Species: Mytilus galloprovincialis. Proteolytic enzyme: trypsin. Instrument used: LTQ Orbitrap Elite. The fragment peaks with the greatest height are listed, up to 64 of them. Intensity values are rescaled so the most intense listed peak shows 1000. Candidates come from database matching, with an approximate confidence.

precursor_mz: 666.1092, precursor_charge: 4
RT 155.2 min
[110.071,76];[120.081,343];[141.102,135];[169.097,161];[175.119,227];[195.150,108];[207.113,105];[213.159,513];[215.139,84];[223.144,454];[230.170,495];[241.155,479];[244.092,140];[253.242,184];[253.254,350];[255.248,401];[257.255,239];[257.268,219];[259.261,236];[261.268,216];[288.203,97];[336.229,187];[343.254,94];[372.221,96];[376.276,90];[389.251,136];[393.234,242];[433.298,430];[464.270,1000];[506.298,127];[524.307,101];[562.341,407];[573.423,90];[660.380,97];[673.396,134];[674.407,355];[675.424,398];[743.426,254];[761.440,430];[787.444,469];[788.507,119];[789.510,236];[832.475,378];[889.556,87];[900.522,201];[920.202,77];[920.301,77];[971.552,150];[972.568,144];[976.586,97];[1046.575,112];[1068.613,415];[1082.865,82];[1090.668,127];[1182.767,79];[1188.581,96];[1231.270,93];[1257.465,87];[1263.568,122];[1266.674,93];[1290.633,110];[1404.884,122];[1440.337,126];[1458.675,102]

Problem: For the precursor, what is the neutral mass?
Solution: Using (m/z − 1.00728) × 4, the mass is 2660.408 Da.

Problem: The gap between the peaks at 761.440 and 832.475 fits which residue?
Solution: A difference of 71.035 is observed; it matches alanine (A), residue mass 71.037.

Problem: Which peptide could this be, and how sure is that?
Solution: [+229.1629]-YAPISAVDQASFNPALNNAVTLR (99%)

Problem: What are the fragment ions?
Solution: 175.119 (y1 +R), 288.203 (y2 +L), 389.251 (y3 +T), 673.396 (y6 +NAV), 787.444 (y7 +N), 900.522 (y8 +L), 1068.613 (y10 +PA), 393.234 (b1 +[+229.1629]-Y), 464.270 (b2 +A), 674.407 (b4 +PI), 761.440 (b5 +S), 832.475 (b6 +A), 1046.575 (b8 +VD), 372.221 (y3-NH3), 743.426 (b5-H2O), 120.081 (immonium F), 230.170 (cleaved tag)

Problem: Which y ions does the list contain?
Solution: y1, y2, y3, y6, y7, y8 and y10.

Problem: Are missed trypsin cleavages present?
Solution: Missed cleavages: none.

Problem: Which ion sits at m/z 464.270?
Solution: m/z 464.270 is assigned as b2, that is, the first 2 residues (YA), charge 1+.